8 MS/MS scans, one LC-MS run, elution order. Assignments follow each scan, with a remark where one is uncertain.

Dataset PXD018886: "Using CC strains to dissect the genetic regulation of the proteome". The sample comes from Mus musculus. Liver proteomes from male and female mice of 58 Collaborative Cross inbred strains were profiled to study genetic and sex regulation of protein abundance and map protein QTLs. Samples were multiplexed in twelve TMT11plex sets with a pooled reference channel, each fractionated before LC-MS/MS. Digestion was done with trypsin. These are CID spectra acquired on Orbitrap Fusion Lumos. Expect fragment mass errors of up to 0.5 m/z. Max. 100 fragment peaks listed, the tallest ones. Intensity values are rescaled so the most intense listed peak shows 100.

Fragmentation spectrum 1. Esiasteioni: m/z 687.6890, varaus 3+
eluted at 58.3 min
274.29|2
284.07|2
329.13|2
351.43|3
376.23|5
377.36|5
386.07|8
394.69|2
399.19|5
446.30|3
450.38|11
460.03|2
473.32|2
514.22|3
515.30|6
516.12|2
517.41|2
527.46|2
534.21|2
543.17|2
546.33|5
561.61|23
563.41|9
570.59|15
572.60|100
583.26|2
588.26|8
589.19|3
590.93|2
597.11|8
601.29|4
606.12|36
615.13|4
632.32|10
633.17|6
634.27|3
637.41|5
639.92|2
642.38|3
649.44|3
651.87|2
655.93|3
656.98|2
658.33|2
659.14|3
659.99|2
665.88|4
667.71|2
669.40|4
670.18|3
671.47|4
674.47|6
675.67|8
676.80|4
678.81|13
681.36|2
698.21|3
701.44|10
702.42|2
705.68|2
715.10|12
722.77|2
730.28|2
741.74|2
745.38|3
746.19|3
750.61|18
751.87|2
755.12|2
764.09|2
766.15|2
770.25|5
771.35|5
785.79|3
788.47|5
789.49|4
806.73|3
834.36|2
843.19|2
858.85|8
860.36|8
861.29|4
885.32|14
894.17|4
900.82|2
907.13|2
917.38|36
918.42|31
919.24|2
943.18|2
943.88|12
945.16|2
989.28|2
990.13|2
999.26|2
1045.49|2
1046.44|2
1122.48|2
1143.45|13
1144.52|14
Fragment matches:
m/z 632.32: y6
m/z 745.38: y7
m/z 860.36: y8
m/z 1046.44: y10
m/z 1143.45: y11
m/z 572.60: y11 2+
m/z 588.26: b4
m/z 701.44: b5
m/z 788.47: b6
m/z 917.38: b7
m/z 658.33: b11 2+
m/z 715.10: b12 2+
m/z 750.61: b13 2+
m/z 943.88: b17 2+
m/z 563.41: y11-H2O 2+
m/z 885.32: b16-H2O 2+ or b16-NH3 2+
m/z 589.19: b4 isotope
m/z 702.42: b5 isotope
m/z 861.29: y8 isotope
Sequences that fit: {"[+229.1629]-FPGGLSEPGEDIADTAVR via the M+1 peak": 0.99}

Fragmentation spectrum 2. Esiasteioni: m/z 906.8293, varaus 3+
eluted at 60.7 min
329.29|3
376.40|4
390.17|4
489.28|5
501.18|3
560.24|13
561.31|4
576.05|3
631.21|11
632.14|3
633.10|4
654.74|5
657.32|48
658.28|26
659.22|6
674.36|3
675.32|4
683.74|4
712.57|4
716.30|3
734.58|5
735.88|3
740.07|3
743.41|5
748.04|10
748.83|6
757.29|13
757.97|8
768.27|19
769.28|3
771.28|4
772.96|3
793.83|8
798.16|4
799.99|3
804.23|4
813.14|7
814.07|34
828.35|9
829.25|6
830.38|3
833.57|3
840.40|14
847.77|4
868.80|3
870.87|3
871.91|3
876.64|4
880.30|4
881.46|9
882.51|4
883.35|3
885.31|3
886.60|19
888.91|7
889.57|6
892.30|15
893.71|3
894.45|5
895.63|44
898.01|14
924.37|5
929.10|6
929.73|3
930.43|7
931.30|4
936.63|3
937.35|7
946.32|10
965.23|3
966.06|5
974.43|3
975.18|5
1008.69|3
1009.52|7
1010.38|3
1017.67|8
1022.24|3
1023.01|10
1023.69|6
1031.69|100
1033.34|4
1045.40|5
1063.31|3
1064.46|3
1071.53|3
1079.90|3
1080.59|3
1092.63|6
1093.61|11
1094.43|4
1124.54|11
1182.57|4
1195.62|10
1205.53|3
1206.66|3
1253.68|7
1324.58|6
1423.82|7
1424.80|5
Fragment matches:
m/z 560.24: y3
m/z 657.32: y4
m/z 771.28: y5
m/z 1092.63: y8
m/z 1205.53: y9
m/z 501.18: b3
m/z 757.29: b13 2+
m/z 814.07: b14 2+
m/z 895.63: b15 2+
m/z 946.32: b16 2+
m/z 1031.69: b18 2+
m/z 886.60: b15-H2O 2+
m/z 828.35: y6 or y13 2+
m/z 1023.01: b18-NH3 2+ or b18-H2O 2+
m/z 561.31: y3 isotope
m/z 658.28: y4 isotope
Sequences that fit: {"[+229.1629]-GVDIVVGGHSN[+0.9840]TFLYTGNPPSK[+229.1629]": 0.85}

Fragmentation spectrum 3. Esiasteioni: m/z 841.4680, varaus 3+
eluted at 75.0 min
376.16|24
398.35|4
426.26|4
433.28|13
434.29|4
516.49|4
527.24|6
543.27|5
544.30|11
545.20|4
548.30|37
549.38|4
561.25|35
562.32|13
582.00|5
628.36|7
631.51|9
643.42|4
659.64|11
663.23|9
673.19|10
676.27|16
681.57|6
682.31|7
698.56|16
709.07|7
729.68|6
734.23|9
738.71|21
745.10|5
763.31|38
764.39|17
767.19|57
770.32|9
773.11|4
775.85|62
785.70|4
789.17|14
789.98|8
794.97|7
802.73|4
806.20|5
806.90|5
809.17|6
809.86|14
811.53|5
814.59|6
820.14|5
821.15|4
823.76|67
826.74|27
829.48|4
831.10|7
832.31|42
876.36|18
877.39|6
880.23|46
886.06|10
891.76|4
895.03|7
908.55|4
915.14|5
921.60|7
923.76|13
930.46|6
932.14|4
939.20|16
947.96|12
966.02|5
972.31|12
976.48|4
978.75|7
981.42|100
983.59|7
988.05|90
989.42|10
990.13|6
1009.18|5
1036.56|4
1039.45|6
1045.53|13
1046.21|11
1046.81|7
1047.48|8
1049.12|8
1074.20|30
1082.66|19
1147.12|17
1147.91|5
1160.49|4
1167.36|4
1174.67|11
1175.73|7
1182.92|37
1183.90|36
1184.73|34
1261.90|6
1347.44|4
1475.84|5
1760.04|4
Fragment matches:
m/z 376.16: y1
m/z 433.28: y2
m/z 561.25: y3
m/z 676.27: y4
m/z 763.31: y5
m/z 876.36: y6
m/z 989.42: y7
m/z 809.86: y13 2+
m/z 806.20: b5
m/z 631.51: b9 2+
m/z 1475.84: b11
m/z 738.71: b11 2+
m/z 767.19: b12 2+
m/z 823.76: b13 2+
m/z 880.23: b14 2+
m/z 923.76: b15 2+
m/z 981.42: b16 2+
m/z 1045.53: b17 2+
m/z 543.27: y3-H2O
m/z 544.30: y3-NH3
m/z 434.29: y2 isotope
m/z 545.20: y3-NH3 isotope
m/z 562.32: y3 isotope
m/z 764.39: y5 isotope
m/z 877.39: y6 isotope
Sequences that fit: {"[+229.1629]-EFSGRPQMVTLGLLSDQGK[+229.1629] via the M+1 peak": 0.75, "[+229.1629]-EFSGRPQ[+0.9840]MVTLGLLSDQGK[+229.1629]": 0.20}

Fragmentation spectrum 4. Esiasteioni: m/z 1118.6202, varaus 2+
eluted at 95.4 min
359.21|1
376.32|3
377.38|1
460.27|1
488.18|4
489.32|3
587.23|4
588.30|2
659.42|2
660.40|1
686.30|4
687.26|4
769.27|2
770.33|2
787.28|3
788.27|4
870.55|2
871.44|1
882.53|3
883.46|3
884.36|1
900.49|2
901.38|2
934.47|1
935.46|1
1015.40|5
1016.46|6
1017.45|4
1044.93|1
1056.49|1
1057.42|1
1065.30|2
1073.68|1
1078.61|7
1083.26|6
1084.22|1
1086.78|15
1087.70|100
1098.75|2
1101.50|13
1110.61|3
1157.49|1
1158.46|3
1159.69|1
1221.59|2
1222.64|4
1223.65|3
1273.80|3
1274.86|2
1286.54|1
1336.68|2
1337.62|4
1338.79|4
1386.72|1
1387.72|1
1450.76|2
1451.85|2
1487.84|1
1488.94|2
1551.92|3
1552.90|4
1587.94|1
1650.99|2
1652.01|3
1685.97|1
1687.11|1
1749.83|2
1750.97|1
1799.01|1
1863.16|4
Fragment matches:
m/z 376.32: y1
m/z 489.32: y2
m/z 659.42: y4
m/z 934.47: y6
m/z 488.18: b2
m/z 587.23: b3
m/z 686.30: b4
m/z 787.28: b5
m/z 1015.40: b7
m/z 882.53: b6-H2O
m/z 588.30: b3 isotope
m/z 660.40: y4 isotope
Sequences that fit: {"[+229.1629]-EEVVTIDTWM[+15.9949]QGLLK[+229.1629]": 0.90}

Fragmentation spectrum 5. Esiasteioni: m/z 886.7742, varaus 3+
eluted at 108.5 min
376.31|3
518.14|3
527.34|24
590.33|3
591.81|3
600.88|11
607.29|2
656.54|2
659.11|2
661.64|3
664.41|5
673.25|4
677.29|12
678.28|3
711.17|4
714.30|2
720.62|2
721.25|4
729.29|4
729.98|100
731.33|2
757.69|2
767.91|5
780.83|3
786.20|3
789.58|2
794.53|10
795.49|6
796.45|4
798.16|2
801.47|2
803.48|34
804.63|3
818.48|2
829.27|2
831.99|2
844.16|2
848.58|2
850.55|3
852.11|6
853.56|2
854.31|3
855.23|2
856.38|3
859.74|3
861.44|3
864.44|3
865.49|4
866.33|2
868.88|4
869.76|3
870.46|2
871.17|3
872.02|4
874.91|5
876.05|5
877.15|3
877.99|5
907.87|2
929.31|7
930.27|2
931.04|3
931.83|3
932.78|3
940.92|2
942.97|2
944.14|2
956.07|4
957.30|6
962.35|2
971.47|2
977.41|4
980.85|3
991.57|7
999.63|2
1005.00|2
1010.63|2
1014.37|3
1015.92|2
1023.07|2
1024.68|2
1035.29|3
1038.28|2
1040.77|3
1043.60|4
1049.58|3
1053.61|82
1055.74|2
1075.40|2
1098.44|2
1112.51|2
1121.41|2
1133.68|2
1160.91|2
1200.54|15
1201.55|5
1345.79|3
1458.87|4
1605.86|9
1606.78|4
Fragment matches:
m/z 1053.61: y8
m/z 527.34: y8 2+
m/z 1200.54: y9
m/z 600.88: y9 2+
m/z 991.57: y17 2+
m/z 590.33: b3
m/z 677.29: b4
m/z 1043.60: b8
m/z 1345.79: b11
m/z 1458.87: b12
m/z 729.98: b12 2+
m/z 1605.86: b13
m/z 803.48: b13 2+
m/z 853.56: b6-H2O
m/z 794.53: b13-H2O 2+
m/z 678.28: b4 isotope
m/z 1201.55: y9 isotope
m/z 1606.78: b13 isotope
Sequences that fit: {"[+229.1629]-VNFSPPGDTSNLFPGTW[+31.9898]YLER": 0.85}

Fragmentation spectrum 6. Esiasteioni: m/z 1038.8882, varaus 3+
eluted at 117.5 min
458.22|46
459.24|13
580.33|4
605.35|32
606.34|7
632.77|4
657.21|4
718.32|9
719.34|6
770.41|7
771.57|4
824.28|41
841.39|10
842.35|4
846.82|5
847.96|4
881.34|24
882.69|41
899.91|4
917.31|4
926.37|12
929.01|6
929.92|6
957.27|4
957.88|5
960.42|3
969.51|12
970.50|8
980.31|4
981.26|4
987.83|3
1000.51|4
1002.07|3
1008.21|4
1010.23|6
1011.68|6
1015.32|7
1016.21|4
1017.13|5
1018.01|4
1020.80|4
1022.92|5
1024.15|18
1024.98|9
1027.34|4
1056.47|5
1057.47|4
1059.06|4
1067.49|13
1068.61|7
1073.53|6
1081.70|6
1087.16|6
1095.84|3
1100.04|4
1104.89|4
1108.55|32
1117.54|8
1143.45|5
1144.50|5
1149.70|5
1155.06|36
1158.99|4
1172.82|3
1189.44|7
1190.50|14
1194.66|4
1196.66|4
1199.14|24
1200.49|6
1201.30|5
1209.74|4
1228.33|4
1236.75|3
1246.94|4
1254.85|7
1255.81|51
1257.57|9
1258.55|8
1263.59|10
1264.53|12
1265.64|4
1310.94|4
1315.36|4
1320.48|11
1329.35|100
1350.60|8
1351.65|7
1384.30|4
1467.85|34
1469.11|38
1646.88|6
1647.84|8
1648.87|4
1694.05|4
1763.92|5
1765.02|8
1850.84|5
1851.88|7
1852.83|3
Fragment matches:
m/z 458.22: y4
m/z 605.35: y5
m/z 718.32: y6
m/z 881.34: y7
m/z 1067.49: y9
m/z 1263.59: y11
m/z 1350.60: y12
m/z 1647.84: y15
m/z 824.28: y15 2+
m/z 957.88: y18 2+
m/z 1073.53: y21 2+
m/z 770.41: b5
m/z 841.39: b6
m/z 969.51: b7
m/z 1056.47: b8
m/z 1200.49: b10
m/z 1257.57: b11
m/z 1467.85: b13
m/z 1765.02: b16
m/z 882.69: b16 2+
m/z 1851.88: b17
m/z 926.37: b17 2+
m/z 1117.54: b21 2+
m/z 1199.14: b22 2+
m/z 1255.81: b23 2+
m/z 1329.35: b24 2+
m/z 1108.55: b21-H2O 2+
m/z 1320.48: b24-H2O 2+
m/z 1190.50: b22-H2O 2+ or b22-NH3 2+
m/z 459.24: y4 isotope
m/z 606.34: y5 isotope
m/z 771.57: b5 isotope
m/z 842.35: b6 isotope
m/z 970.50: b7 isotope
m/z 1057.47: b8 isotope
m/z 1068.61: y9 isotope
m/z 1201.30: b10 isotope
m/z 1258.55: b11 isotope
m/z 1351.65: y12 isotope
m/z 1648.87: y15 isotope
m/z 1852.83: b17 isotope
Sequences that fit: {"[+229.1629]-GLQELAQSSGGPLPQ[+0.9840]ASPVSVYLFPGER": 0.70, "[+229.1629]-GLQELAQSSGGPLPQASPVSVYLFPGER via the M+1 peak": 0.15}

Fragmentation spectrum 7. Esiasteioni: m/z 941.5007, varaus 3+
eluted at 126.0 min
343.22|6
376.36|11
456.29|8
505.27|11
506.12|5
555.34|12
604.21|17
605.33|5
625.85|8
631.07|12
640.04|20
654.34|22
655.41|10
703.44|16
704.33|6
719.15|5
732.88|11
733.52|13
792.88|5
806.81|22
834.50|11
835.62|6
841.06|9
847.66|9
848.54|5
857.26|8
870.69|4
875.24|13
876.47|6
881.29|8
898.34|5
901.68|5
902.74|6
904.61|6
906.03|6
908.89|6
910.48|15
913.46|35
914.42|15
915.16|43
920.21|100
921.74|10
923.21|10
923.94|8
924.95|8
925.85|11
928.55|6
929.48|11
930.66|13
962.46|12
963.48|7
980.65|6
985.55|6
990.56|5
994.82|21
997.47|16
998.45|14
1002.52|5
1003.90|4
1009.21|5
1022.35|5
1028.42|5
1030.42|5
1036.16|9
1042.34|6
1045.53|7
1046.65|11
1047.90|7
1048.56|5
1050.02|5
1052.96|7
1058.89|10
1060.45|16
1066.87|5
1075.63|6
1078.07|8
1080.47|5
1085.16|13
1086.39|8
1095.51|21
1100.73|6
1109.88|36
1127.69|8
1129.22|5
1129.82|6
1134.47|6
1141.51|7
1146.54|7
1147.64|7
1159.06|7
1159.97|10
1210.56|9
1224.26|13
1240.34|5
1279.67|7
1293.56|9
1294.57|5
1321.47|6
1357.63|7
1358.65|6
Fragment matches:
m/z 505.27: y2
m/z 604.21: y3
m/z 703.44: y4
m/z 834.50: y5
m/z 913.46: y13 2+
m/z 1085.16: y16 2+
m/z 1134.47: y17 2+
m/z 343.22: b1
m/z 456.29: b2
m/z 555.34: b3
m/z 654.34: b4
m/z 997.47: b7
m/z 1141.51: b9
m/z 640.04: b10 2+
m/z 732.88: b11 2+
m/z 806.81: b12 2+
m/z 930.66: b14 2+
m/z 994.82: b15 2+
m/z 1060.45: b16 2+
m/z 1109.88: b17 2+
m/z 1159.97: b18 2+
m/z 1224.26: b19 2+
m/z 376.36: b5 2+ or y1
m/z 506.12: y2 isotope
m/z 605.33: y3 isotope
m/z 655.41: b4 isotope
m/z 704.33: y4 isotope
m/z 835.62: y5 isotope
Sequences that fit: {"[+229.1629]-LLVVPMDGSHWFTM[+15.9949]Q[+0.9840]MVVEK[+229.1629]": 0.55, "[+229.1629]-LLVVPMDGSHWFTM[+15.9949]QMVVEK[+229.1629] via the M+1 peak": 0.30}

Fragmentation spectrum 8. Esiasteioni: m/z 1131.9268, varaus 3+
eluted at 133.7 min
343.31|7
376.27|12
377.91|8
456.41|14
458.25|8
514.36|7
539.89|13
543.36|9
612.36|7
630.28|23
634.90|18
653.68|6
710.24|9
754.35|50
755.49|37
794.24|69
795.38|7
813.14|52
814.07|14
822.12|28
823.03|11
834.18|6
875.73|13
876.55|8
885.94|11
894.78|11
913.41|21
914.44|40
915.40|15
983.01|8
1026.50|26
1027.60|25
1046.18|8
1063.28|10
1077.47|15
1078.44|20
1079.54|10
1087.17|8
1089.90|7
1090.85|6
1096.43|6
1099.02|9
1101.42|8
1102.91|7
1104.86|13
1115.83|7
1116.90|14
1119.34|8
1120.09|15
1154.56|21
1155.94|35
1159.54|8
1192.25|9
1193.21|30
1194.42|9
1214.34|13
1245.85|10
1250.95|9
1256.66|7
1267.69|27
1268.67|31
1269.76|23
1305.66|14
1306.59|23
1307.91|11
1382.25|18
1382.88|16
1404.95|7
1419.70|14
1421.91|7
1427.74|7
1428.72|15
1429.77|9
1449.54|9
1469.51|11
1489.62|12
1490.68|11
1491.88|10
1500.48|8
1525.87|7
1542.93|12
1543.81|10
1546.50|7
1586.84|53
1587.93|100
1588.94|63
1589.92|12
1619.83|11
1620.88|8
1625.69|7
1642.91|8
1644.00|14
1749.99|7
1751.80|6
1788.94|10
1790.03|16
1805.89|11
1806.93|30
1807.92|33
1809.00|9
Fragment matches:
m/z 376.27: y1
m/z 754.35: y5
m/z 377.91: y5 2+
m/z 914.44: y6
m/z 1077.47: y7
m/z 1305.66: y9
m/z 1489.62: y11
m/z 1586.84: y12
m/z 794.24: y12 2+
m/z 875.73: y13 2+
m/z 983.01: y15 2+
m/z 1063.28: y16 2+
m/z 1119.34: y17 2+
m/z 343.31: b1
m/z 543.36: b3
m/z 630.28: b4
m/z 913.41: b6
m/z 1026.50: b7
m/z 1154.56: b8
m/z 1267.69: b9
m/z 1427.74: b10
m/z 1642.91: b12
m/z 822.12: b12 2+
m/z 1805.89: b13
m/z 612.36: b4-H2O
m/z 1625.69: b12-NH3
m/z 813.14: b12-H2O 2+
m/z 915.40: y6 isotope
m/z 1490.68: y11 isotope
Sequences that fit: {"[+229.1629]-ILSSPWLQIC[+57.0215]NTYPALLDYC[+57.0215]PGSHK[+229.1629] via the M+2 peak": 0.80, "[+229.1629]-ILSSPWLQ[+0.9840]IC[+57.0215]NTYPALLDYC[+57.0215]PGSHK[+229.1629] via the M+1 peak": 0.10, "[+229.1629]-ILSSPWLQIC[+57.0215]N[+0.9840]TYPALLDYC[+57.0215]PGSHK[+229.1629] via the M+1 peak": 0.05}